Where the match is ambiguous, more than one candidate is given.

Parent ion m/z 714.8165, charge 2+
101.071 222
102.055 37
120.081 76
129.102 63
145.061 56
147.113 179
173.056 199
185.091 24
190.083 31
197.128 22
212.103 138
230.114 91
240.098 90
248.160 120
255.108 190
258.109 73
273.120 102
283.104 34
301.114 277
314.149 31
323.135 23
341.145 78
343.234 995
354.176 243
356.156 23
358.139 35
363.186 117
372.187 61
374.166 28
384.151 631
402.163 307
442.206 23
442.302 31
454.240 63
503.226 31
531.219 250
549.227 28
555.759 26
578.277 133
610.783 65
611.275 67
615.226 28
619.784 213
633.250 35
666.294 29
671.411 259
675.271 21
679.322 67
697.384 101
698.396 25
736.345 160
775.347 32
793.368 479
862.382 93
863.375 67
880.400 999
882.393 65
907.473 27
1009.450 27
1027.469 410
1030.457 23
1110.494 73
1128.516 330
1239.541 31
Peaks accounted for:
y1: 147.113
y2: 248.160
y3: 363.186
y5: 578.277
y6: 679.322
y7: 736.345
y8: 793.368
y9: 880.400
y10: 1027.469
y11: 1128.516
b1: 173.056
b2: 301.114
b3: 402.163
b4: 549.227
y1-18: 129.102
y9-18: 862.382
y9-17: 863.375
y10-18: 1009.450
y11-18(2+): 555.759
y12-17: 1239.541
y12-18(2+): 619.784
b2-18: 283.104
b3-18: 384.151
b4-18: 531.219
b6-18: 675.271
a1: 145.061
a2: 273.120
a3: 374.166
int(QT-18): 212.103
int(QT): 230.114
immonium Q: 101.071
immonium E: 102.055
immonium F: 120.081
Candidate peptides: {"(carb)-EQTFSGGTSQDTK": "99%"}
Formula: C57H89N17O26 | Error: +1.4 ppm | Matched intensity: 67% | Bonds covered: 11 of 12 | Protein match: Thyroid hormone receptor-associated protein 3 (THRAP3, Q9Y2W1) | Residues: 203-215 | Protein's organism: Homo sapiens | Order not fixed by the main ion series: S9-Q10

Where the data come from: organism=Homo sapiens. Conditions of this sample: strain: U2OS; treatment: hydroxyurea; time: 2 h; extract: His10-SUMO-2 conjugate purification (denaturing). The proteins underwent trypsin digestion. The fragmentation method was HCD.